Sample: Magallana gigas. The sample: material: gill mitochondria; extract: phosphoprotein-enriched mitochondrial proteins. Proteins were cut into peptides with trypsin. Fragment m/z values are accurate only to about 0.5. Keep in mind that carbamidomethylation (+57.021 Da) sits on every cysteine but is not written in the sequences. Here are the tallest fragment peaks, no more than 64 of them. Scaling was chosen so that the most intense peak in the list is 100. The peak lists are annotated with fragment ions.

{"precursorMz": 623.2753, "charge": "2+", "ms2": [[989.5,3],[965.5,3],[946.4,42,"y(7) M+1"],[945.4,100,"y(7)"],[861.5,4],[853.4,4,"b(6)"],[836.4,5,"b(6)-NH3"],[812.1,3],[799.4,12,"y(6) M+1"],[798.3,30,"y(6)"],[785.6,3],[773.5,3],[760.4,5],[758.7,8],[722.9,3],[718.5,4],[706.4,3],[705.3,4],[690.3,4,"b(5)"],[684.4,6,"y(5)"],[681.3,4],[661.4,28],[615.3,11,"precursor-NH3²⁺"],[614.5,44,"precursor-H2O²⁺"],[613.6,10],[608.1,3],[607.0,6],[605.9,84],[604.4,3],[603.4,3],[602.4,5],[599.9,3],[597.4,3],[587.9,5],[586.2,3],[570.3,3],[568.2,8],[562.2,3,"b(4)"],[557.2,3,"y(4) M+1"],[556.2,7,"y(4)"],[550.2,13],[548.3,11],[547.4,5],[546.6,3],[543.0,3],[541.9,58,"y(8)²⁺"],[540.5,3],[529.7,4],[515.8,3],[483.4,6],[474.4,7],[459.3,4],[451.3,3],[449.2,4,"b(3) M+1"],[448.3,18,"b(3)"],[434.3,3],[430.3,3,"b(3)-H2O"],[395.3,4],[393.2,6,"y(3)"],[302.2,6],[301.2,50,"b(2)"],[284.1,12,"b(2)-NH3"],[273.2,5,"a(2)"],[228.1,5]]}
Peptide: YHFNQYSMR (secure, 99%)
Formula: C56H76N16O15S; Calculated monoisotopic mass: 1244.5397 Da; Mass error: -2.9 ppm; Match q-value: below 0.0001; Measured neutral mass: 1244.536 Da; Stretches of unproven order: S7-R9